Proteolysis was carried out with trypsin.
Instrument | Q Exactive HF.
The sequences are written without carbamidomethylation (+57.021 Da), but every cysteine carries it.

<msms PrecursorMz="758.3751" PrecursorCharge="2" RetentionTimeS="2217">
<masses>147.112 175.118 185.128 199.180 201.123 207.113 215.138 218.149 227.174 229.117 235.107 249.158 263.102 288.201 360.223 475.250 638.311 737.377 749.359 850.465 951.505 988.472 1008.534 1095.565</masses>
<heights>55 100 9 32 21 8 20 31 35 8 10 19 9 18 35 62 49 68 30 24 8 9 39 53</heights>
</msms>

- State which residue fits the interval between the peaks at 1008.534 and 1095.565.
  Gap 87.031: serine (S), residue mass 87.032.

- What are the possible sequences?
  FDGTSGTIVYDAAAK - 90%

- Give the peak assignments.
  147.112 is y1 | 218.149 is y2 | 360.223 is y4 | 475.250 is y5 | 638.311 is y6 | 737.377 is y7 | 850.465 is y8 | 951.505 is y9 | 1008.534 is y10 | 1095.565 is y11 | 263.102 is b2 | 201.123 is y2-NH3 | 235.107 is a2 | 749.359 is p-H2O^2 | 215.138 is int TI